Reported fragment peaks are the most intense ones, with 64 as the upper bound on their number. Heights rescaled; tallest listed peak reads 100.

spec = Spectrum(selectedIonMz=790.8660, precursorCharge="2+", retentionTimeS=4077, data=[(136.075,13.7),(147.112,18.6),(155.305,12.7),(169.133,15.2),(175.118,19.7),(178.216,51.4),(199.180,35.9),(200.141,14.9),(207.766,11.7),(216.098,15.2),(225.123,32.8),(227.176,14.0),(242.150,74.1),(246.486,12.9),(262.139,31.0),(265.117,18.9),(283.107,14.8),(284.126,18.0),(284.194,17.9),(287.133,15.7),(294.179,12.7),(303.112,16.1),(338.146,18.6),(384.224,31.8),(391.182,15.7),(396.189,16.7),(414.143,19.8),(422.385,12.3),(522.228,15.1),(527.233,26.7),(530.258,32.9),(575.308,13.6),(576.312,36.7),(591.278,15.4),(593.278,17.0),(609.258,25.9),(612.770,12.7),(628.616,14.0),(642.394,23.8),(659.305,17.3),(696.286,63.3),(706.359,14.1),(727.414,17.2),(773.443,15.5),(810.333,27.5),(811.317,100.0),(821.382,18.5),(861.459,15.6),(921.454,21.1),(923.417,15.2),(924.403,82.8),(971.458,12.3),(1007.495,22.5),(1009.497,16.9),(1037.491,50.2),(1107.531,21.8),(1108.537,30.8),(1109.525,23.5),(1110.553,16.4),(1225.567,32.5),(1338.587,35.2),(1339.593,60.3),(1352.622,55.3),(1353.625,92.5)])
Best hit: LQGNMLLN[+0.9840]SSMEDK
Certainty: 0.99
Molecular formula: C64H109N17O25S2 | Theoretical neutral mass: 1579.7222 Da | Precursor mass error: -3.0 ppm | Protein match: Ermin (ERMN, Q8TAM6) | Organism: Homo sapiens
What each peak is:
147.112  y1
225.123  b2-17
242.150  b2
262.139  y2
303.112  internal GNM
391.182  y3
396.189  b4-17
522.228  y4
527.233  b5-17
609.258  y5
696.286  y6
811.317  y7
924.403  y8
1037.491  y9
1339.593  y12

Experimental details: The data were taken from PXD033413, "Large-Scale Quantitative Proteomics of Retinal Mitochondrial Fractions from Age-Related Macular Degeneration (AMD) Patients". The sample was taken from Homo sapiens. The sample: material: retinal pigment epithelium, organelle-enriched fraction; clinical group: early AMD (Minnesota Grading System stage 2). Cleavage enzyme: trypsin. Tandem mass spectra were obtained on Orbitrap Fusion Lumos.